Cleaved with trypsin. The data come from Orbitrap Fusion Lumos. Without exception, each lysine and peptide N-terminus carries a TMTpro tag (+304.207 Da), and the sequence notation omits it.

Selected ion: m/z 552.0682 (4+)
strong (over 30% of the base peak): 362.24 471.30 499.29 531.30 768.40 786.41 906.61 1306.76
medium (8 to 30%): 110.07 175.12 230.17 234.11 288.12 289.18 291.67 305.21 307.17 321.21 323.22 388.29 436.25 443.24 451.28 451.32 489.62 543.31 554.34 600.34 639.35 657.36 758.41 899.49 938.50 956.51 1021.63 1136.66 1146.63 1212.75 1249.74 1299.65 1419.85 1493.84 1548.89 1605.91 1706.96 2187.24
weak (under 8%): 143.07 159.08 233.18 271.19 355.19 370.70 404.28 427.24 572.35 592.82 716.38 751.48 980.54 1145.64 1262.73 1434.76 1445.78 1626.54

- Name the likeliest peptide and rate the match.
  1. GHTGEIGLDDVSLKR | 99%

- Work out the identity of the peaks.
  110.07 is immonium H, 159.08 is internal TG, 175.12 is y1+, 288.12 is internal TGE, 291.67 is b3-H2O++, 305.21 is whole tag, 362.24 is b1+, 471.30 is a2+, 499.29 is b2+, 572.35 is a3+, 592.82 is b9++, 600.34 is b3+, 639.35 is b4-H2O+, 657.36 is b4+, 758.41 is a5+, 768.40 is b5-H2O+, 786.41 is b5+, 899.49 is b6+, 906.61 is y5+, 938.50 is b7-H2O+, 956.51 is b7+, 1021.63 is y6+, 1136.66 is y7+, 1249.74 is y8+, 1299.65 is b10+, 1306.76 is y9+, 1419.85 is y10+, 1548.89 is y11+, 1605.91 is y12+, 1706.96 is y13+

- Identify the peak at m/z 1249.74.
  The peak at m/z 1249.74 is the ion y8+, which here means the last 8 residues (LDDVSLKR), charge 1+.

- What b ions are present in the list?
  b1, b2, b3, b4, b5, b6, b7, b9 and b10.

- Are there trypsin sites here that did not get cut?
  The peptide has 1, after K14.

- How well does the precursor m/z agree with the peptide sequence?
  A theoretical m/z of 552.0675 puts the error at +1.2 ppm.